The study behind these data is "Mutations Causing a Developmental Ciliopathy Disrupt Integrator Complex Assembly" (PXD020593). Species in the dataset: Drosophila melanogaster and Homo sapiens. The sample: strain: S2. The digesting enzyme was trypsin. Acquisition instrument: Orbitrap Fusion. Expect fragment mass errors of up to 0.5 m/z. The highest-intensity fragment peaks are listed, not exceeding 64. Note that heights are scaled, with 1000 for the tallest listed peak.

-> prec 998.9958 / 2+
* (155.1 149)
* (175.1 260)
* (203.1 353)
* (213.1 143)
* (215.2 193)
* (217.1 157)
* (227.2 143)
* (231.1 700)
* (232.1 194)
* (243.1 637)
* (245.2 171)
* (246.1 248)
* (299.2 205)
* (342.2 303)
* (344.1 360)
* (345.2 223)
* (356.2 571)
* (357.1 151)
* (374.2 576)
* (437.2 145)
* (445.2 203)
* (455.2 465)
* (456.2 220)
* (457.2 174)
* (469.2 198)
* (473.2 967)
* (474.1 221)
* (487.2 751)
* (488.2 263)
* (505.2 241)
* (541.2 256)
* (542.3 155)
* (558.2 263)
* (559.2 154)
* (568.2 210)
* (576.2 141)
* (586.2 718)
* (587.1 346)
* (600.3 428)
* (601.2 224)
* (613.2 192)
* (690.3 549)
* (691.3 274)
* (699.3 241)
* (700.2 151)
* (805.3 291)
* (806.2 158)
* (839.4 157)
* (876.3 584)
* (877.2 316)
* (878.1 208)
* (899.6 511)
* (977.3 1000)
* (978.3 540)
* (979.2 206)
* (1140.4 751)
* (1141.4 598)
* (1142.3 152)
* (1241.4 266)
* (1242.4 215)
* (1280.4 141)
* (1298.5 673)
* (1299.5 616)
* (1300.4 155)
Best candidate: VMIELLGTYTADNAC(cam)VAR
P(correct): 0.99
Close rivals: n/a
Calculated mass: 1995.9758 Da | Mass error: +0.6 ppm | Matched intensity: 66% | Protein: Eukaryotic translation initiation factor 3 subunit M (eIF3m, Q7JVI3) | Protein positions: 185-202
Peak annotations:
* (155.1 149) <?>
* (175.1 260) <y(1)>
* (203.1 353) <a(2)>
* (213.1 143) <b(2)-H2O>
* (215.2 193) <?>
* (217.1 157) <?>
* (227.2 143) <?>
* (231.1 700) <b(2)>
* (232.1 194) <?>
* (243.1 637) <?>
* (245.2 171) <?>
* (246.1 248) <y(2)>
* (299.2 205) <?>
* (342.2 303) <?>
* (344.1 360) <b(3)>
* (345.2 223) <y(3)>
* (356.2 571) <?>
* (357.1 151) <?>
* (374.2 576) <?>
* (437.2 145) <?>
* (445.2 203) <a(4)>
* (455.2 465) <b(4)-H2O>
* (456.2 220) <?>
* (457.2 174) <?>
* (469.2 198) <?>
* (473.2 967) <b(4)>
* (474.1 221) <b(4) iso1>
* (487.2 751) <y(4)-H2O>
* (488.2 263) <?>
* (505.2 241) <y(4)>
* (541.2 256) <?>
* (542.3 155) <?>
* (558.2 263) <a(5) or y(5)-H2O>
* (559.2 154) <?>
* (568.2 210) <b(5)-H2O>
* (576.2 141) <y(5)>
* (586.2 718) <b(5)>
* (587.1 346) <b(5) iso1>
* (600.3 428) <?>
* (601.2 224) <?>
* (613.2 192) <?>
* (690.3 549) <y(6)>
* (691.3 274) <y(6) iso1>
* (699.3 241) <b(6)>
* (700.2 151) <?>
* (805.3 291) <y(7)>
* (806.2 158) <y(7) iso1>
* (839.4 157) <b(8)-H2O>
* (876.3 584) <y(8)>
* (877.2 316) <y(8) iso1>
* (878.1 208) <?>
* (899.6 511) <?>
* (977.3 1000) <y(9)>
* (978.3 540) <y(9) iso1>
* (979.2 206) <?>
* (1140.4 751) <y(10)>
* (1141.4 598) <y(10) iso1>
* (1142.3 152) <?>
* (1241.4 266) <y(11)>
* (1242.4 215) <y(11) iso1>
* (1280.4 141) <?>
* (1298.5 673) <y(12)>
* (1299.5 616) <y(12) iso1>
* (1300.4 155) <?>